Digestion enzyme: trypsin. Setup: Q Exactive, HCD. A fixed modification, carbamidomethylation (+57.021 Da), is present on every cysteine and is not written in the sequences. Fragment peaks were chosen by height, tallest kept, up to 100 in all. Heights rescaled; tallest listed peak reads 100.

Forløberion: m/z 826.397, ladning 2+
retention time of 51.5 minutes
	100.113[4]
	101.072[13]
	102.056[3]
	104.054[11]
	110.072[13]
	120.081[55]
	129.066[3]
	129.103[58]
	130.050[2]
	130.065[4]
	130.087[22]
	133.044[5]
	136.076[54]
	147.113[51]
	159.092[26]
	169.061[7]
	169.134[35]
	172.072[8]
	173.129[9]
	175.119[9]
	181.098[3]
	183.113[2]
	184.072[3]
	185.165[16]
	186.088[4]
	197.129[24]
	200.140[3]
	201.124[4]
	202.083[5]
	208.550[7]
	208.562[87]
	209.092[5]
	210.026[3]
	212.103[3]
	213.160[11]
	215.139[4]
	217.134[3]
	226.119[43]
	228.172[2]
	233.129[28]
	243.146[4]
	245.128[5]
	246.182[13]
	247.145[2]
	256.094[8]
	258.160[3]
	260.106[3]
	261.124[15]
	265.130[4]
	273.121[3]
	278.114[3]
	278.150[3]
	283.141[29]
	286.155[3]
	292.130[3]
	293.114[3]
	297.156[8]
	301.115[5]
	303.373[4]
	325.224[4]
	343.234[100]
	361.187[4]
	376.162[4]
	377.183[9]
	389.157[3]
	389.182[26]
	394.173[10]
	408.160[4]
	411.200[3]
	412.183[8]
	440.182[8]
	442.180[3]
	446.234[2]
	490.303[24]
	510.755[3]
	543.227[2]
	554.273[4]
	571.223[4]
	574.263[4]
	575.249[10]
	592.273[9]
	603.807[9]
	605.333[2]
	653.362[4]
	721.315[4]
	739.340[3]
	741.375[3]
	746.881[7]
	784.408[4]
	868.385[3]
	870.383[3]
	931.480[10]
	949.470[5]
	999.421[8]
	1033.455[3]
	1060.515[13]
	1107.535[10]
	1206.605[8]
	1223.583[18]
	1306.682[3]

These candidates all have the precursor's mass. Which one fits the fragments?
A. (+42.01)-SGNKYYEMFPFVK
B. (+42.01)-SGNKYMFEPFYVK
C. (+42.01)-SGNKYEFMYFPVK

C, namely (+42.01)-SGNKYEFMYFPVK.

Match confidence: confident
Fragment annotation:
y_1 147.113
y_2 246.182
y_3 343.234
y_4 490.303
y_5 653.362
y_6 784.408
y_7 931.480
y_8 1060.515
y_9 1223.583
b_1 130.050
b_3 301.115
b_5 592.273
b_6 721.315
b_7 868.385
b_8 999.421
y_1-H2O 129.103
y_1-NH3 130.087
y_2-H2O 228.172
y_3-H2O 325.224
b_2-H2O 169.061
b_4-H2O 411.200
b_4-NH3 412.183
b_5-H2O 574.263
b_5-NH3 575.249
a_1 102.056
a_3 273.121
int. EFM 408.160
int. YEF 440.182
int. FMY 442.180
int. YEFM 571.223
immonium M 104.054
immonium F 120.081
immonium Y 136.076